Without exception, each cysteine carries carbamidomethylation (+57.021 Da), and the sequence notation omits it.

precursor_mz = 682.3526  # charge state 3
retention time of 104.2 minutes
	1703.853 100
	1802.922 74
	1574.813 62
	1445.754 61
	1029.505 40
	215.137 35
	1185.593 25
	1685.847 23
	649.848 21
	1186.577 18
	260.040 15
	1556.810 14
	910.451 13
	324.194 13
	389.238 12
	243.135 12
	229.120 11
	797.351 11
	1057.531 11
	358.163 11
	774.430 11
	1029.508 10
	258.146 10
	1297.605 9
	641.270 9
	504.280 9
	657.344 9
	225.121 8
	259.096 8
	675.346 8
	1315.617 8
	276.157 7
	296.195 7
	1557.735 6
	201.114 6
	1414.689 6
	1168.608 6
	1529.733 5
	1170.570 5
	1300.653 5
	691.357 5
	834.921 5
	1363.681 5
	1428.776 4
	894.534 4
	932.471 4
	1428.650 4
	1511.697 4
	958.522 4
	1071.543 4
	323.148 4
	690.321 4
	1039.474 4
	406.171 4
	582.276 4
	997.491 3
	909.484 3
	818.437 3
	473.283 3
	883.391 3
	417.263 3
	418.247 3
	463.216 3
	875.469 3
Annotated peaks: 276.16: y2+, 389.24: y3+, 504.28: y4+, 690.32: y6+, 1029.51: y10+, 1185.59: y11+, 649.85: y12++, 1445.75: y13+, 1574.81: y14+, 1703.85: y15+, 1802.92: y16+, 243.14: b2+, 258.15: y2-H2O+, 1556.81: y14-H2O+, 1557.74: y14-NH3+, 1685.85: y15-H2O+, 225.12: b2-H2O+, 324.19: b3-H2O+, 582.28: b5-H2O+, 215.14: a2+, 229.12: int(VE), 259.10: int(EE), 358.16: int(VEE), 417.26: int(FLR)
Putative peptide: ELVEEFLRPGGQGEDLEK
Confidence: 99%
Elemental formula: C89H141N23O32; Calculated mass: 2044.0113 Da; Matched intensity: 70%; Residues whose order the peaks leave open: E1-L2, P9-Q12, G13-E14, E17-K18

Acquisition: In terms of species, the sample is from Xenopus laevis. Recorded for this sample: material: chromatin immunoprecipitate from sperm nuclei replicated in egg extract; extract: formaldehyde cross-linked chromatin immunoprecipitation, in-gel tryptic digest. Proteolysis: trypsin. Instrument: TripleTOF 4600.